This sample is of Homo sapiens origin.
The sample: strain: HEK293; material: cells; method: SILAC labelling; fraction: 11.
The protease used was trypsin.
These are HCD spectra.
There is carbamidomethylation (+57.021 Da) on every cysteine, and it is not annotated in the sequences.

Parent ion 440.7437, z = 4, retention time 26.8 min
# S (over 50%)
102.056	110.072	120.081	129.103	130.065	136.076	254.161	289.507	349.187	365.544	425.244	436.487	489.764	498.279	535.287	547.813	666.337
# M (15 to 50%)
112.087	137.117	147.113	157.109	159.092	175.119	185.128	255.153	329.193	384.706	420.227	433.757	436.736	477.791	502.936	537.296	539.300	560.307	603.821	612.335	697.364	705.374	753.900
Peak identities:
175.119 y1+ +R
329.193 y3+ +PG
433.757 y8++
289.507 y8+++
498.279 y9++ +E
547.813 y10++ +V
365.544 y10+++
612.335 y11++ +E
705.374 y12++ +W
753.900 y13++ +P
502.936 y13+++
535.287 y14+++ +P
254.161 b2+ +RP
537.296 b4+ +PW
666.337 b5+ +E
157.109 y1-H2O+
425.244 y8-NH3++
489.764 y9-NH3++
539.300 y10-NH3++
603.821 y11-NH3++
436.487 p-NH3++++
102.056 imm. E
112.087 imm. R-NH3
159.092 imm. W
436.736 p-NH3++++ iso1
Top hit: RPPWEVEGARPRPGR 0.99
Monoisotopic mass: 1758.9390 Da
Precursor mass error: +3.8 ppm
Share of listed intensity explained: 66%
Bond coverage: 9 of 14
From protein: Transcriptional repressor NF-X1 (NFX1, Q12986)
Protein positions: 245-259
Species: Homo sapiens
Order not fixed by the main ion series: G8-R12, P13-G14